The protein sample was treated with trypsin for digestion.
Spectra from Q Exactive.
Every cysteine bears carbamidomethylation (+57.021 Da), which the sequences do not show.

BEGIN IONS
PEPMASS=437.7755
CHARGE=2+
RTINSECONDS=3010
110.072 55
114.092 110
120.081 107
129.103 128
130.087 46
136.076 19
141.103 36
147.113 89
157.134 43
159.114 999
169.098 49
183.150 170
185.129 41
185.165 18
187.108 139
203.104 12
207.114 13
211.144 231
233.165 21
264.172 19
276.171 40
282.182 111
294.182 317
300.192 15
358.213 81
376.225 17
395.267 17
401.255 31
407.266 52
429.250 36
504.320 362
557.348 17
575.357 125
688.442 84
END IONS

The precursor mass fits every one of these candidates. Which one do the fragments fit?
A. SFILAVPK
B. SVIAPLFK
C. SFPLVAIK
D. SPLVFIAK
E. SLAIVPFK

SVIAPLFK, labeled B. Matches (b and y ions) = 1 for A, 8 for B, 1 for C, 1 for D and 2 for E.

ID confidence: high
Peak annotations:
m/z 120.081: imm(F)
m/z 129.103: y1-H2O
m/z 130.087: y1-NH3
m/z 147.113: y1
m/z 157.134: internal-IA-CO
m/z 159.114: a2
m/z 169.098: b2-H2O
m/z 183.150: internal-PL-CO
m/z 185.129: internal-IA
m/z 187.108: b2
m/z 211.144: internal-PL
m/z 276.171: y2-H2O
m/z 282.182: b3-H2O
m/z 294.182: y2
m/z 300.192: b3
m/z 358.213: internal-PLF
m/z 395.267: internal-IAPL
m/z 407.266: y3
m/z 429.250: internal-APLF
m/z 504.320: y4
m/z 575.357: y5
m/z 688.442: y6